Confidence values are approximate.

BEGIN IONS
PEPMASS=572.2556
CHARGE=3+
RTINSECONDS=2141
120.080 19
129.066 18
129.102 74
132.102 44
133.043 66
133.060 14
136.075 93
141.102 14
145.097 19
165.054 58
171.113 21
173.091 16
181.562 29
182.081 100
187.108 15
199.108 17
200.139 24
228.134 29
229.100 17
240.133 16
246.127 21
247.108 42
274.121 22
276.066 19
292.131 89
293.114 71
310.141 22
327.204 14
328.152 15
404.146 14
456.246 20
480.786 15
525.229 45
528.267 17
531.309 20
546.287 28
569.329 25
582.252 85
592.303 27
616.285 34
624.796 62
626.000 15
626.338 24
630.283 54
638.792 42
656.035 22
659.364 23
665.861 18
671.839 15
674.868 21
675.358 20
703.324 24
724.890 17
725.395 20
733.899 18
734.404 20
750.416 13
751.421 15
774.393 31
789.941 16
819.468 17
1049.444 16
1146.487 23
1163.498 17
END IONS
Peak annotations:
182.08: y(1)
310.14: y(2)
546.29: b(4)
659.36: b(5)
774.39: b(6)
1049.44: b(8)
525.23: b(8)++
1163.50: b(9)
582.25: b(9)++
638.79: b(10)++
703.32: b(11)++
292.13: y(2)-H2O
293.11: y(2)-NH3
528.27: b(4)-H2O
1146.49: b(9)-NH3
630.28: b(10)-NH3++
133.04: a(1)
136.08: immonium Y
Top hit: C[+57.0215]RTKIDC[+57.0215]DNLEQY, 0.99
Matched intensity: 44%; Backbone bonds with an ion: 8 of 12; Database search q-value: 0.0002; Species: Homo sapiens; Order taken from the database: C1-K4, C7-D8

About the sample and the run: Organism(s): Homo sapiens. The proteins were cleaved with chymotrypsin. The fragmentation method was HCD, and the measurements were made on Orbitrap Eclipse.